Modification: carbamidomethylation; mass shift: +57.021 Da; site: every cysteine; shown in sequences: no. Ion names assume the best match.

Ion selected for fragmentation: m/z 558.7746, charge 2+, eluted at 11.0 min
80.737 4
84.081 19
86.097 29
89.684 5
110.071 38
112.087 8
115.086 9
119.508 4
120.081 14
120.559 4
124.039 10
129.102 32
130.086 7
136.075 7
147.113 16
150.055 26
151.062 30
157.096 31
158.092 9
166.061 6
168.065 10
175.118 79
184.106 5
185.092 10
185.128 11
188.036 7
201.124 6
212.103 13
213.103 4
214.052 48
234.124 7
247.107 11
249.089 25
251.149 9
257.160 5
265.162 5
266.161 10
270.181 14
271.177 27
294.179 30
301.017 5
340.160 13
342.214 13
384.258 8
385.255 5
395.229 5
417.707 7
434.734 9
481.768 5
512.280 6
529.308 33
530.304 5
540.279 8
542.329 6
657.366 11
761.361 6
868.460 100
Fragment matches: 112.087: R-NH3 immonium, 158.092: y1-NH3, 175.118: y1, 185.092: b2-CH4SO, 249.089: b2, 257.160: y2-NH3, 340.160: int PNQ, 434.734: y8++, 512.280: y5-NH3, 529.308: y5, 657.366: y6, 868.460: y8
Rank 1: TM(+15.99)PNQPSAVR
Certainty: 90%
Alternatives: none
Mods: oxidation on M2 | Chemical formula: C45H77N15O16S | Theoretical neutral mass: 1115.5393 Da | Intensity explained: 35% | Cleavages seen: 4 of 9 | Source protein: Pyrroline-5-carboxylate reductase (proC, A0A0K2G8X8) | Protein positions: 122-131 | Protein's organism: Nitrospira moscoviensis

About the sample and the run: Derived from Nitrospira moscoviensis. Sample details: run type: fraction series; strain: M-1; genome: NZ_CP011801.1; material: cells; medium: NOB mineral salts medium with nitrite; setting: membrane bioreactor, steady state; extract: soluble protein fraction, high pH reversed-phase fractionated; fraction: high pH fraction 3. Proteins were subjected to digestion with trypsin. MS used: Q Exactive.